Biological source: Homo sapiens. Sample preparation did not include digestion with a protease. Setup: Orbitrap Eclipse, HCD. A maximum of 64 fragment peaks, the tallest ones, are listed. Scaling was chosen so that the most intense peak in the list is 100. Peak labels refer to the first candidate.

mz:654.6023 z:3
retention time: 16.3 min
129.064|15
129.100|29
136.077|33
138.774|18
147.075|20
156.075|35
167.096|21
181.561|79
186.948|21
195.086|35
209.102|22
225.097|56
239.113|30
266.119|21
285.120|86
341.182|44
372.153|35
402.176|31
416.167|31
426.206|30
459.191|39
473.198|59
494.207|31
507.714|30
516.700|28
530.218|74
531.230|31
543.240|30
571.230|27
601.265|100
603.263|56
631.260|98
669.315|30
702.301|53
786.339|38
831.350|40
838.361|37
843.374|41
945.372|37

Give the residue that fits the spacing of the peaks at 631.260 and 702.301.
The gap comes to 71.041. The residue that fits is alanine (A), residue mass 71.037.

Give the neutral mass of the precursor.
1960.785 Da, which is the difference m/z − 1.00728 multiplied by 3.

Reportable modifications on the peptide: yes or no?
Yes. The peptide carries the following: cyclisation to pyroglutamate on the N-terminus.

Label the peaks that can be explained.
y2 (285.120); y3 (372.153); y4 (459.191); y5 (530.218); y6 (601.265); y8 (786.339); y9 (843.374); b5 (494.207); b6 (631.260); b7 (702.301); b8 (831.350); b8^2 (416.167); b9 (945.372); b9^2 (473.198); b10-18^2 (507.714); a6 (603.263); int. TH (239.113)

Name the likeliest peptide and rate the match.
- [Gln->pyro-Glu]-QSGTHHAENSSGGQAASSHE [confident]